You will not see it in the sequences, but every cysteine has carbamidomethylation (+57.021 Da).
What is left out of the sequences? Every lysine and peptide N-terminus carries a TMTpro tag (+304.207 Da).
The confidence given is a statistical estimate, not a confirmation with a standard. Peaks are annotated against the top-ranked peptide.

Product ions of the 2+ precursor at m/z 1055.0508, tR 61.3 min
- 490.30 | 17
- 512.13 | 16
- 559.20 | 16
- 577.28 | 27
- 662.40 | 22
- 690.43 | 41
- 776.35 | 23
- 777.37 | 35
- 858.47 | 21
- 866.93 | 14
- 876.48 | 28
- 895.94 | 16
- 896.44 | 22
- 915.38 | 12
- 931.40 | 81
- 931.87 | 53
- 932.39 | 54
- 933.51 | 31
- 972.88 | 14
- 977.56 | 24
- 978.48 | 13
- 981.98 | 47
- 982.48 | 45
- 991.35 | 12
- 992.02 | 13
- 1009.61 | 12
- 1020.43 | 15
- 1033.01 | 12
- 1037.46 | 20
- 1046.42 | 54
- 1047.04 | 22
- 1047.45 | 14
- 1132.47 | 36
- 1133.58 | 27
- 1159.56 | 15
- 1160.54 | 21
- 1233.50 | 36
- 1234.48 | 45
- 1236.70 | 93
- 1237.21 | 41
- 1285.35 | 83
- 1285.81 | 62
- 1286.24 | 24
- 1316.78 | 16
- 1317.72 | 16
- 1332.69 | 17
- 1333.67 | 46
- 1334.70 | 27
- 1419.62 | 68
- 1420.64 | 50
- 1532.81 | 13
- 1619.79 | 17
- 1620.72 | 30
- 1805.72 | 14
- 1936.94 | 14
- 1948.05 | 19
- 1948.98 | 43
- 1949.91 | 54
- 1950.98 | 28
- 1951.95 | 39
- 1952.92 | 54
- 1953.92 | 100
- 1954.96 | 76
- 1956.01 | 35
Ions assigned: 776.35 -> y7, 932.39 -> y8, 1132.47 -> y10, 1233.50 -> y11, 1332.69 -> y12, 1419.62 -> y13, 1532.81 -> y14, 1619.79 -> y15, 490.30 -> b2, 577.28 -> b3, 690.43 -> b4, 777.37 -> b5, 876.48 -> b6, 977.56 -> b7, 1333.67 -> b10, 866.93 -> b14++, 931.40 -> b15++, 981.98 -> b16++, 915.38 -> y8-NH3, 559.20 -> b3-H2O, 858.47 -> b6-H2O, 1159.56 -> b9-H2O, 1160.54 -> b9-NH3, 1316.78 -> b10-NH3, 662.40 -> a4, 933.51 -> y8 M+1, 978.48 -> b7 M+1, 1133.58 -> y10 M+1, 1317.72 -> b10-NH3 M+1, 1334.70 -> b10 M+1, 1420.64 -> y13 M+1
Proposed peptide: GQSISVTSIRPCAAETQ
Confidence: 0.99
Modified residues: only the fixed ones
Calculated monoisotopic mass: 2108.0857 Da
Error: +0.7 ppm
Explained intensity: 43%
Bonds covered: 11 of 16
Precursor neutral mass: 2108.087 Da
Order not fixed by the main ion series: G1-Q2, S8-I9, P11-A14

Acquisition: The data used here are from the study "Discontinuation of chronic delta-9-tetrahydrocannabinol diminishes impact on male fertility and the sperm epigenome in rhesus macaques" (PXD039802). In terms of species, the sample is from Macaca mulatta. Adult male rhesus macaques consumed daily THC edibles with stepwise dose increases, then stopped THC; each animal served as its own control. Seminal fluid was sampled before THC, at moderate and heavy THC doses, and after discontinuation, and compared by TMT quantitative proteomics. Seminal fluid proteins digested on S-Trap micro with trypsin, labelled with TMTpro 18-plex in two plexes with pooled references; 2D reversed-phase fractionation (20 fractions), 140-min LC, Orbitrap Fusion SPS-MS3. Digestion: trypsin. The experiment used Orbitrap Fusion as its mass spectrometer. Fragment m/z values are accurate only to about 0.5.